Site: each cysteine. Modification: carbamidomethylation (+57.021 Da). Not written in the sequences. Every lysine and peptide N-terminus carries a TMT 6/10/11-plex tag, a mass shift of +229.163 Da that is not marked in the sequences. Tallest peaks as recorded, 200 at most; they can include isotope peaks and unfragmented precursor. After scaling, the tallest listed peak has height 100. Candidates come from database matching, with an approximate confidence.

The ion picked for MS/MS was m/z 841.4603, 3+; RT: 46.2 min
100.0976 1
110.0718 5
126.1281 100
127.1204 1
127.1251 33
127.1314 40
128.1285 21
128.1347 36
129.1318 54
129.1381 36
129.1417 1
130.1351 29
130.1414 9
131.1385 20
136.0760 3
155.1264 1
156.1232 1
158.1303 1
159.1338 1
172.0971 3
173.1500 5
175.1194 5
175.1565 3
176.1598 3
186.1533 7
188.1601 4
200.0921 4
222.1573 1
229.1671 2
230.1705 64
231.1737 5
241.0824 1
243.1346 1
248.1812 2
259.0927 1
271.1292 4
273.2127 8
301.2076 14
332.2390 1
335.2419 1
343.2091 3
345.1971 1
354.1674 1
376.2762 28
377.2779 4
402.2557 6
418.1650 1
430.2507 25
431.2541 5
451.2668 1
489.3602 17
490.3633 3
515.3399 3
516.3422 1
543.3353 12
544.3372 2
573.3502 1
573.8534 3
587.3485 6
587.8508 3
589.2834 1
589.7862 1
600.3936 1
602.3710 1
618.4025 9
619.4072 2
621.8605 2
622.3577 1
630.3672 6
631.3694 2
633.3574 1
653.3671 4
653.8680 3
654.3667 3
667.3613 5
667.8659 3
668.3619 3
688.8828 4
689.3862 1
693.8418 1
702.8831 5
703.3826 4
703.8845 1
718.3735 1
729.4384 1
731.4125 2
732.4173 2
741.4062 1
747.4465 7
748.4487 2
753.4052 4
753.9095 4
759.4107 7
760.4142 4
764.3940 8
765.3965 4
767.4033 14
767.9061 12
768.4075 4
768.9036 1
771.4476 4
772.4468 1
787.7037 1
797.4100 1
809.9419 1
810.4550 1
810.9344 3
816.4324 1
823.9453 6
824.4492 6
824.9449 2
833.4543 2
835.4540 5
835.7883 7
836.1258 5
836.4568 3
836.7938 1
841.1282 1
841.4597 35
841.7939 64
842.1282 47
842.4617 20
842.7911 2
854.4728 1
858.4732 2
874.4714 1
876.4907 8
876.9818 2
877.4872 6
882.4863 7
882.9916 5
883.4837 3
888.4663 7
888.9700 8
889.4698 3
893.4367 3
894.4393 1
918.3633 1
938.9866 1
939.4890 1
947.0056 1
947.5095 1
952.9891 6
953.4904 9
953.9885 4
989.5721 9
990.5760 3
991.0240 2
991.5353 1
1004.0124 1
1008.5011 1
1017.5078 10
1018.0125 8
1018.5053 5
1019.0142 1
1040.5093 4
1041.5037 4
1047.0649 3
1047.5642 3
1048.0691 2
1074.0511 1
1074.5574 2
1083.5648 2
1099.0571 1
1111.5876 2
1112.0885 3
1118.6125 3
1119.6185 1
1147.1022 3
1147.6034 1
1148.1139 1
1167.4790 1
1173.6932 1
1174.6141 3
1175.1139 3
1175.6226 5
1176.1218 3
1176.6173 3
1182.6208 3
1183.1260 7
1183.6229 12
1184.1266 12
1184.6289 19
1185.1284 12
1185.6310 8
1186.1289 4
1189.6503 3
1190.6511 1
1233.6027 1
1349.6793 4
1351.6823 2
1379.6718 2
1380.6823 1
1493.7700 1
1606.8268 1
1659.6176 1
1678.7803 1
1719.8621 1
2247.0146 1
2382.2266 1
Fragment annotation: y1 +K = 376.28, y2 +L = 489.36, y3 +E = 618.40, y4 +E = 747.45, y5 +E = 876.49, y6 +L = 989.57, y7 +E = 1118.61, y8 +A = 1189.65, y9 +C = 1349.68, y11²⁺ +GK = 882.49, y12²⁺ +E = 947.01, y14²⁺ +LS = 1047.06, y15²⁺ +E = 1111.59, b1 +A = 301.21, b2 +E = 430.25, b3 +L = 543.34, b4 +S = 630.37, b5 +E = 759.41, b6 +G = 816.43, b7 +K = 1173.69, b7²⁺ = 587.35, b8²⁺ +C = 667.36, b9²⁺ +A = 702.88, b10²⁺ +E = 767.40, b11²⁺ +L = 823.95, b12²⁺ +E = 888.47, b13²⁺ +E = 952.99, b14²⁺ +E = 1017.51, b15²⁺ +L = 1074.05, y3-H2O = 600.39, y4-H2O = 729.44, y5-H2O = 858.47, b5-H2O = 741.41, b14-H2O²⁺ = 1008.50, a1 = 273.21, a2 = 402.26, a3 = 515.34, a4 = 602.37, a5 = 731.41, prec-H2O³⁺ = 835.45, prec³⁺ = 841.46, internal-EE-H2O = 241.08, internal-EL = 243.13, internal-EE = 259.09, internal-KCAE = 718.37, tag ion = 230.17, tag reporter = 126.13, tag reporter = 127.12, tag reporter = 127.13, tag reporter = 127.13, tag reporter = 128.13, tag reporter = 128.13, tag reporter = 129.13, tag reporter = 129.14, tag reporter = 129.14, tag reporter = 130.14, tag reporter = 130.14, tag reporter = 131.14, tag ion iso1 = 231.17, y1 iso1 = 377.28, b2 iso1 = 431.25, y2 iso1 = 490.36, a3 iso1 = 516.34, b3 iso1 = 544.34, b7²⁺ iso1 = 587.85, y3 iso1 = 619.41, b4 iso1 = 631.37, b8²⁺ iso1 = 667.87, b8²⁺ iso2 = 668.36, b9²⁺ iso1 = 703.38, b9²⁺ iso2 = 703.88, y4 iso1 = 748.45, b5 iso1 = 760.41, b10²⁺ iso1 = 767.91, b10²⁺ iso2 = 768.41, b10²⁺ iso3 = 768.90, b11²⁺ iso1 = 824.45, b11²⁺ iso2 = 824.94, prec-H2O³⁺ iso1 = 835.79, prec-H2O³⁺ iso2 = 836.13, prec-H2O³⁺ iso3 = 836.46, prec³⁺ iso1 = 841.79, prec³⁺ iso2 = 842.13, prec³⁺ iso3 = 842.46, y5 iso1 = 877.49, y11²⁺ iso1 = 882.99, b12²⁺ iso1 = 888.97, b12²⁺ iso2 = 889.47, y12²⁺ iso1 = 947.51, b13²⁺ iso1 = 953.49, b13²⁺ iso2 = 953.99, y6 iso1 = 990.58, b14²⁺ iso1 = 1018.01, b14²⁺ iso2 = 1018.51, b14²⁺ iso3 = 1019.01, y14²⁺ iso1 = 1047.56, y14²⁺ iso2 = 1048.07, b15²⁺ iso1 = 1074.56, y15²⁺ iso1 = 1112.09, y7 iso1 = 1119.62, y8 iso1 = 1190.65
Putative peptide: AELSEGKCAELEEELK
How sure: very strong, 99%
Mods: only the fixed ones | Formula: C100[13C]12H187N22[15N]3O37S | Source protein: Tropomyosin alpha-1 chain (Tpm1, P58771) | Taxon: Mus musculus | Order taken from the database: none

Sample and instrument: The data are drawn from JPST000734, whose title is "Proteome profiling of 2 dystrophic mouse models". The specimen is from Mus musculus. Enzyme: trypsin. Setup: Q Exactive, HCD.